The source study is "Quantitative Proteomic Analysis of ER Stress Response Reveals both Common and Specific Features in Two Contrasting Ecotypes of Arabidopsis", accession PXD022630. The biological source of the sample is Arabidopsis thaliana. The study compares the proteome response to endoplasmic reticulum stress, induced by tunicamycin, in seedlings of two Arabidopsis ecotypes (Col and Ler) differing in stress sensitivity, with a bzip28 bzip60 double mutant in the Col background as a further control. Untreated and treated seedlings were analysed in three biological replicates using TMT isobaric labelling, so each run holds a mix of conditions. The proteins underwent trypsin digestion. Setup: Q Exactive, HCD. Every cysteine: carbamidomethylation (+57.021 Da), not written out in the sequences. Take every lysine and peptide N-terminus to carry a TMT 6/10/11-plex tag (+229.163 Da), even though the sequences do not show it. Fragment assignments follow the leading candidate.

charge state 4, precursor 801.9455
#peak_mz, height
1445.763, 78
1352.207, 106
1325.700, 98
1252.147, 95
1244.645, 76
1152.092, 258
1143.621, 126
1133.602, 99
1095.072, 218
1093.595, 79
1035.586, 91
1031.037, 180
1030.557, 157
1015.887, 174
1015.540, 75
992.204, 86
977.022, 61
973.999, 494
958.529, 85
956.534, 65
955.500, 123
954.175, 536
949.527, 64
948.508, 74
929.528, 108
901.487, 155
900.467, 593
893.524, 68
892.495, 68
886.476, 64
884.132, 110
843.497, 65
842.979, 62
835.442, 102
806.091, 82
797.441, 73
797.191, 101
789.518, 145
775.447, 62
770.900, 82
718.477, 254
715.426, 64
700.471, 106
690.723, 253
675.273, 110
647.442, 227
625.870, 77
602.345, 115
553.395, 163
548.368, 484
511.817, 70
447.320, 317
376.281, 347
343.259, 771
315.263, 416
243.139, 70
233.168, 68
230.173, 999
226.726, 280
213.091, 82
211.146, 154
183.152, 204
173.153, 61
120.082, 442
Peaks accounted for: 376.281 -> y1 +K, 447.320 -> y2 +A, 548.368 -> y3 +T, 647.442 -> y4 +V, 718.477 -> y5 +A, 789.518 -> y6 +A, 602.345 -> b4, 715.426 -> b5 +I, 929.528 -> b7 +VD, 900.467 -> b15²⁺, 973.999 -> b16²⁺ +F, 1030.557 -> b17²⁺ +L, 1095.072 -> b18²⁺ +E, 1152.092 -> b19²⁺ +N, 700.471 -> y5-H2O, 797.441 -> prec-H2O⁴⁺, 120.082 -> imm F, 230.173 -> tag ion
Possible peptides:
#1 GVTDIVDGNRPTSEEFLENLAAVTAK 99%
Monoisotopic mass: 3203.7080 Da | Share of listed intensity explained: 47% | Backbone bonds with an ion: 14 of 25 | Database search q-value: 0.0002 | Protein: 5'-methylthioadenosine/S-adenosylhomocysteine nucleosidase (MTN2, Q7XA67) | Location: 209-234 | Protein's organism: Arabidopsis thaliana | Order not fixed by the main ion series: G1-D4, V6-D7, G8-E15